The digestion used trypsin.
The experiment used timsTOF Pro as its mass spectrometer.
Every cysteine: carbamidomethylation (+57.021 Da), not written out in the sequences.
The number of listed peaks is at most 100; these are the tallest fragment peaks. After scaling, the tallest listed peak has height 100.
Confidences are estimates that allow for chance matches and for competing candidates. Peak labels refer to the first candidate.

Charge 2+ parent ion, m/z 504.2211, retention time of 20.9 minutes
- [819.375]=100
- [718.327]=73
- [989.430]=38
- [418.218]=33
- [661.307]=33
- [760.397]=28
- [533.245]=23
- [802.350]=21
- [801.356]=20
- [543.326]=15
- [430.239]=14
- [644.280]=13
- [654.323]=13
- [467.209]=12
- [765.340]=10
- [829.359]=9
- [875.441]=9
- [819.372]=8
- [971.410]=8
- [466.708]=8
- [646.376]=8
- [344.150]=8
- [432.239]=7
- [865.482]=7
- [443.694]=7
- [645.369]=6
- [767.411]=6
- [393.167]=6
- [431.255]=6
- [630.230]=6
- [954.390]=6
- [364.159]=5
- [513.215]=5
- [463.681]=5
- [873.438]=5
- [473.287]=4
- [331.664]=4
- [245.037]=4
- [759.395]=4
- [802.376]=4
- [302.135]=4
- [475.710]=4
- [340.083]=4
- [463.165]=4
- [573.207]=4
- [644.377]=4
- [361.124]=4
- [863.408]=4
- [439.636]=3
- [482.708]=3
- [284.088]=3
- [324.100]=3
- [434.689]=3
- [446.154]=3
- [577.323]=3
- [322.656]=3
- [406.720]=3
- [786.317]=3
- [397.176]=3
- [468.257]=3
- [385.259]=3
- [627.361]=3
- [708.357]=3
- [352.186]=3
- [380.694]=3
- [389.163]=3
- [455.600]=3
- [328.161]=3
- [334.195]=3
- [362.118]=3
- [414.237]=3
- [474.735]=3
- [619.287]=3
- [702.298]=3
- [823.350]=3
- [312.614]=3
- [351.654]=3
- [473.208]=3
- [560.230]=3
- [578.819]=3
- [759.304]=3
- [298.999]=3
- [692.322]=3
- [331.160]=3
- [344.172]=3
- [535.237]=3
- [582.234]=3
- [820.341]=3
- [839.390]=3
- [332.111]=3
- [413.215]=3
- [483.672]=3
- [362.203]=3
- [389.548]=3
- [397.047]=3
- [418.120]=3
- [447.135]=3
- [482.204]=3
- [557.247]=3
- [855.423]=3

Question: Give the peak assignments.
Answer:
m/z 418.218: y3
m/z 533.245: y4
m/z 661.307: y5
m/z 331.160: y5(2+)
m/z 718.327: y6
m/z 819.375: y7
m/z 475.710: y8(2+)
m/z 344.172: y2-NH3
m/z 644.280: y5-NH3
m/z 801.356: y7-H2O
m/z 802.350: y7-NH3
m/z 466.708: y8-H2O(2+)
m/z 573.207: b6-NH3
m/z 630.230: b7-NH3

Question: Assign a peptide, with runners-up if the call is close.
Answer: GMTGQDGWR 99%
Likely also present: MNDTIPSAR (2+), giving y4 430.239, y5 543.326, y6 644.377, y7 759.395, y8 873.438